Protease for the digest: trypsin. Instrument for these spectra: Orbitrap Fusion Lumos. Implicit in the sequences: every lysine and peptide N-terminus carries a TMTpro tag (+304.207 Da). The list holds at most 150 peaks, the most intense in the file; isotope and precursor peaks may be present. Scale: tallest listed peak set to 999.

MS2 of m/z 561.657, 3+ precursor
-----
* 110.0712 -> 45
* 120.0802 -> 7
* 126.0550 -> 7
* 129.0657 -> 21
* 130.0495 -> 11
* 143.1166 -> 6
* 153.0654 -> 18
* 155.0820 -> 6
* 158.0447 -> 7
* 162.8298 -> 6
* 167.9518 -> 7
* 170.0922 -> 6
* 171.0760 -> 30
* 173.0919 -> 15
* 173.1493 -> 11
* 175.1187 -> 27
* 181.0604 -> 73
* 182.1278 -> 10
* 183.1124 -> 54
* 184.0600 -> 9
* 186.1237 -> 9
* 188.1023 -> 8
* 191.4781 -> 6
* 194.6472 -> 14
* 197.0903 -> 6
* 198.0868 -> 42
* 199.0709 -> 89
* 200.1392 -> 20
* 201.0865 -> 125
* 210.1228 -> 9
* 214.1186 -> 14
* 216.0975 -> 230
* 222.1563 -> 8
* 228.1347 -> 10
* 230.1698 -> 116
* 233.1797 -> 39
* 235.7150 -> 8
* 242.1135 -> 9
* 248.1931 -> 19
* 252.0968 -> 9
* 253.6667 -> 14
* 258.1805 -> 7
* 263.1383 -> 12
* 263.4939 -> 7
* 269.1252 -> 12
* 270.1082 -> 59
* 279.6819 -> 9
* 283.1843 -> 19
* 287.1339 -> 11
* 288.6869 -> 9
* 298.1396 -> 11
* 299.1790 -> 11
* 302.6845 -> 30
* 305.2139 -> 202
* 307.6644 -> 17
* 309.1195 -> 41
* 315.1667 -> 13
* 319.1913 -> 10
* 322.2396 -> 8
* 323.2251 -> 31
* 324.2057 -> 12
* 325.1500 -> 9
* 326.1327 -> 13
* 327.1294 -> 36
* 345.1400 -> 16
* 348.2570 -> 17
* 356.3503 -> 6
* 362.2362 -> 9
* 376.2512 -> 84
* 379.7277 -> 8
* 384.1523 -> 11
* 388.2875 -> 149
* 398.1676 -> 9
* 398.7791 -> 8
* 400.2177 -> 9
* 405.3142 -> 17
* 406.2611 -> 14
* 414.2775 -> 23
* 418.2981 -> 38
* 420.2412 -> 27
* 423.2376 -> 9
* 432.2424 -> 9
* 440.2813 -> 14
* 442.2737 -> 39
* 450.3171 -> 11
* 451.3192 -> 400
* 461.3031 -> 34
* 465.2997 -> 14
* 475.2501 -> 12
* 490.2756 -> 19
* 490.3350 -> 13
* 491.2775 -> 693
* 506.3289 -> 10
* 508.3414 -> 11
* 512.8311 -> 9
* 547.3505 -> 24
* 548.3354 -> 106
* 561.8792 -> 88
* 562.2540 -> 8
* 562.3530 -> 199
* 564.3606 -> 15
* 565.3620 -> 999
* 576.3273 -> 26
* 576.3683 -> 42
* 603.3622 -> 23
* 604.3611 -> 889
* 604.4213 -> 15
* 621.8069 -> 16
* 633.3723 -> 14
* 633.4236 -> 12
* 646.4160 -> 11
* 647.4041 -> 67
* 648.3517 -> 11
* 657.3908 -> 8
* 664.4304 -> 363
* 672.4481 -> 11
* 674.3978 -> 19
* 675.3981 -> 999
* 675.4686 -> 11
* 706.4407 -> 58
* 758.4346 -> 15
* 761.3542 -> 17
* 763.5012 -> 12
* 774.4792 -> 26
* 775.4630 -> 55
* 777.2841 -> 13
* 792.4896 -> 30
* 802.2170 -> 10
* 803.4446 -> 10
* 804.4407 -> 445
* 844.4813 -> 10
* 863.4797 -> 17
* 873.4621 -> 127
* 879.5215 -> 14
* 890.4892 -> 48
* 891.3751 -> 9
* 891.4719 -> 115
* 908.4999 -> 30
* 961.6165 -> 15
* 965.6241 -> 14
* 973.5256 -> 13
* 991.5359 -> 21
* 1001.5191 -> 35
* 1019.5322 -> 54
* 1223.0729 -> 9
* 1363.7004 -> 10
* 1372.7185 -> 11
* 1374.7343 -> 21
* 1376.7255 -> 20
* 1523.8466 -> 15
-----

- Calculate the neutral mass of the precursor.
  By the relation M = (m/z − 1.00728) × 3, M is 1681.949 Da.

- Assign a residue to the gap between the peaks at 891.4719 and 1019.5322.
  The step is 128.0603; glutamine (Q) has residue mass 128.0586 and matches it.

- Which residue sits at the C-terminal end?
  Residue: lysine (K).

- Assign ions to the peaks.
  451.32,y1
565.36,y2
283.18,y2^2
664.43,y3
792.49,y4
879.52,y5
376.25,b1
491.28,b2
604.36,b3
675.40,b4
804.44,b5
891.47,b6
1019.53,b7
547.35,y2-H2O
548.34,y2-NH3
646.42,y3-H2O
647.40,y3-NH3
324.21,y3-NH3^2
774.48,y4-H2O
775.46,y4-NH3
991.54,y6-NH3
657.39,b4-H2O
873.46,b6-H2O
1001.52,b7-H2O
348.26,a1
576.37,a3
863.48,a6
173.09,internal-AE-CO
186.12,internal-VN-CO
188.10,internal-SQ-CO
198.09,internal-SQ-H2O
200.14,internal-QV-CO
201.09,internal-AE
214.12,internal-VN
216.10,internal-SQ
228.13,internal-QV
315.17,internal-SQV
327.13,internal-ESQ-H2O
345.14,internal-ESQ
305.21,intact tag

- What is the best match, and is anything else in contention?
  ADIAESQVNK [0.99]

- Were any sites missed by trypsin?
  None present.

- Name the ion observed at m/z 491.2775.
  Ion b2 is the peak at m/z 491.2775: the first 2 residues (AD), charge 1+.